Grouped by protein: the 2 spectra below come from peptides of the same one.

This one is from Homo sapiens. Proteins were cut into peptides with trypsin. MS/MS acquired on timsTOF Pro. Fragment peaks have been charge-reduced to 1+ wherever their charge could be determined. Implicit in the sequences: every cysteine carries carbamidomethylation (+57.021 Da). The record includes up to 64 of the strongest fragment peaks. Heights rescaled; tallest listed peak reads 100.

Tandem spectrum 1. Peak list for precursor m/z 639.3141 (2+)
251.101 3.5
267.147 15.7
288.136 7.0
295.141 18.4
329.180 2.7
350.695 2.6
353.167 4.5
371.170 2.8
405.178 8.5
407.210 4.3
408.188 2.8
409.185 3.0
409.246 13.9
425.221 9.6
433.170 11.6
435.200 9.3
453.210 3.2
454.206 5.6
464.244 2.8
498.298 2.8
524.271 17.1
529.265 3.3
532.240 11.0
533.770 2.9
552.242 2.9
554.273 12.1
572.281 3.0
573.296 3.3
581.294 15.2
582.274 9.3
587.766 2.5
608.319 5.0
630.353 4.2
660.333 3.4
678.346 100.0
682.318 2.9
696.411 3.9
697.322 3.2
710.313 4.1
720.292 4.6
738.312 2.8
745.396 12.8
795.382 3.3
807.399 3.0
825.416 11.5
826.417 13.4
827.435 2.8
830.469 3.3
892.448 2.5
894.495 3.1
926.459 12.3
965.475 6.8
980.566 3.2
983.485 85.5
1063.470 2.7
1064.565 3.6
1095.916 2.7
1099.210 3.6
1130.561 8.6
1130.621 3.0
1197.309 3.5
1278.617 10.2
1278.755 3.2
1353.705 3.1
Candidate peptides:
1) FFGTFPGN[+0.9840]YVK [fairly confident, 95%]
Matched peaks:
| m/z | ion |
|---|---|
| 267.147 | a2 |
| 295.141 | b2 |
| 409.246 | y3 |
| 425.221 | a4 |
| 433.170 | internal PGN[+0.9840]Y |
| 435.200 | b4-H2O |
| 453.210 | b4 |
| 524.271 | y4 |
| 532.240 | internal PGN[+0.9840]YV |
| 581.294 | y5 |
| 582.274 | b5-H2O |
| 678.346 | y6 |
| 697.322 | b6 |
| 825.416 | y7 |
| 926.459 | y8 |
| 965.475 | y9-H2O |
| 983.485 | y9 |
| 1130.561 | y10 |

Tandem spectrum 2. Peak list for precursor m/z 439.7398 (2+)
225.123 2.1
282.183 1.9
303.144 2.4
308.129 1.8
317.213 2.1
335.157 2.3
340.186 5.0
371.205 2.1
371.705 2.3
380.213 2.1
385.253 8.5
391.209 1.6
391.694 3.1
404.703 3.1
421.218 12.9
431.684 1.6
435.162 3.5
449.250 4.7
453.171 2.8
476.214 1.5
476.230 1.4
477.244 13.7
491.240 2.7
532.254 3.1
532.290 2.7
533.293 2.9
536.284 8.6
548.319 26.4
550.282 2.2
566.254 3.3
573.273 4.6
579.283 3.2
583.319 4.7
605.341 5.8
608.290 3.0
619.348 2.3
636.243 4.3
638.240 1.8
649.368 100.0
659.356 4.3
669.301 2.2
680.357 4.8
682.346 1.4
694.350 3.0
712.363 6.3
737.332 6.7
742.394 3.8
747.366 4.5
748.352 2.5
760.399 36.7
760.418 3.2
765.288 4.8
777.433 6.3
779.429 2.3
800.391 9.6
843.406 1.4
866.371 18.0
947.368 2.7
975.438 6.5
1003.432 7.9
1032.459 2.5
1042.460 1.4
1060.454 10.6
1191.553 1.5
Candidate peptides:
1) TQTYRPL [confident, 98%]
Matched peaks:
| m/z | ion |
|---|---|
| 380.213 | y6-H2O^2 |
| 385.253 | y3 |
| 421.218 | internal TYR |
| 476.214 | b4-H2O |
| 548.319 | y4 |
| 649.368 | y5 |
| 747.366 | b6 |
| 760.399 | y6-NH3 |
| 777.433 | y6 |

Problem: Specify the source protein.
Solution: Sorbin and SH3 domain-containing protein 2 (SORBS2, O94875).

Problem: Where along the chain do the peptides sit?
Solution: TQTYRPL (143-149), FFGTFPGNYVK (1088-1098).

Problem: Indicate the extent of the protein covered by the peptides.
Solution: Coverage 2% (18/1100 residues).